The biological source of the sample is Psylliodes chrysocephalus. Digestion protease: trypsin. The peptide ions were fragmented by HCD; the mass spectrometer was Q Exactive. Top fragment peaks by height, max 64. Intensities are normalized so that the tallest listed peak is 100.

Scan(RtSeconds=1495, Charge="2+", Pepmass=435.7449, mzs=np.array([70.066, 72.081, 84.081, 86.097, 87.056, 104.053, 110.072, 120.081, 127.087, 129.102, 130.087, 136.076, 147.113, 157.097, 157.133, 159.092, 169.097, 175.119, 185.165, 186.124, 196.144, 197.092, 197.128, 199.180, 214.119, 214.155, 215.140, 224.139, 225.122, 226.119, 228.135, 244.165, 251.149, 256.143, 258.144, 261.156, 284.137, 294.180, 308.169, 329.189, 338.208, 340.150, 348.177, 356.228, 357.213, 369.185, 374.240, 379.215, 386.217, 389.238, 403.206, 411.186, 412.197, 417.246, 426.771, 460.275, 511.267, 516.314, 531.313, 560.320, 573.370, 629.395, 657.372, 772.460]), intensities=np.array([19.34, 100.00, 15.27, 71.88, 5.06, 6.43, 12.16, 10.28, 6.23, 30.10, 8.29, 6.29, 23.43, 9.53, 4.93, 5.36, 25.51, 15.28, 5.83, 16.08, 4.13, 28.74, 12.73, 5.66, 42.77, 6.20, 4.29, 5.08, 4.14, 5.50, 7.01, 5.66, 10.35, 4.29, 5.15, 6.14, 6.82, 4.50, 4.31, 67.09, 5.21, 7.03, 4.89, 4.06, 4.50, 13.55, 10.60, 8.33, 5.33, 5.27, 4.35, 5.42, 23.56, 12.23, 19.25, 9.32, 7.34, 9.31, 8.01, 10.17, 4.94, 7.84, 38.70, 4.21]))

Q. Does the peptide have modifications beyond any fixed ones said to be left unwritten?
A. No, none to report.

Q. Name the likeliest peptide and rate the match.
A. VNPWQVK
Estimated confidence: secure, 98%

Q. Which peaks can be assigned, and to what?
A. imm V = 72.081, y5^2 = 329.189, b2 = 214.119, y5 = 657.372, y1-H2O = 129.102, b2-NH3 = 197.092, internal PWQ = 412.197, y1 = 147.113, imm P = 70.066, a2 = 186.124, imm K-NH3 = 84.081, y3 = 374.240, y4 = 560.320, y1-NH3 = 130.087, internal PWQV = 511.267, internal QV = 228.135, imm W = 159.092, imm N = 87.056, y3-NH3 = 357.213, y3-H2O = 356.228

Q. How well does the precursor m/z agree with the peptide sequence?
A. The theoretical m/z is 435.7452, which gives an error of -0.8 ppm.

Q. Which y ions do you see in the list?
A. y1, y3, y4 and y5.